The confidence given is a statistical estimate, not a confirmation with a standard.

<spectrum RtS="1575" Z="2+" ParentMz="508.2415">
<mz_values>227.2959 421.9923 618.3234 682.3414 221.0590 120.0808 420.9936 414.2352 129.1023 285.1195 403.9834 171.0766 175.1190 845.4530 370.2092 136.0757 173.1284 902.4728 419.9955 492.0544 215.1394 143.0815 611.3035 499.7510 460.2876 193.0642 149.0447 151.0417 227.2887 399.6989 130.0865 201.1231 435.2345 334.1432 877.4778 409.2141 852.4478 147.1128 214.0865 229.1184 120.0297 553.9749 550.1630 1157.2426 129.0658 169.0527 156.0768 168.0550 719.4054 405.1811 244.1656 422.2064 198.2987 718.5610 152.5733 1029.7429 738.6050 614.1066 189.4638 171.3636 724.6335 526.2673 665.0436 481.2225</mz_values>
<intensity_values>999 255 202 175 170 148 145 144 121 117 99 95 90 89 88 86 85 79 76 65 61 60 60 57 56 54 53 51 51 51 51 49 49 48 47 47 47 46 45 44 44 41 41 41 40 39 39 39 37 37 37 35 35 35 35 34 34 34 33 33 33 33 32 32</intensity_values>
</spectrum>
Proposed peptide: M[Dioxidation]GLAFESTK, 90%
Formula: C43H70N10O16S; Share of listed intensity explained: 18%; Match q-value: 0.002; Species: Homo sapiens; Measured neutral mass: 1014.468 Da; Order taken from the database: F5-T8
Peak identities: 120.08 F immonium, 129.10 y1-H2O+, 130.09 y1-NH3+, 147.11 y1+, 193.06 a2+, 221.06 b2+, 334.14 b3+, 405.18 b4+, 611.30 y5+, 682.34 y6+, 852.45 y8+

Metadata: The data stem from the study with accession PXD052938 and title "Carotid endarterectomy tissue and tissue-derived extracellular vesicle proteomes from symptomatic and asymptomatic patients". Sample source (organism): Homo sapiens. Proteolysis was carried out with trypsin. The measurements used Orbitrap Exploris 480 as the mass spectrometer and HCD for fragmentation.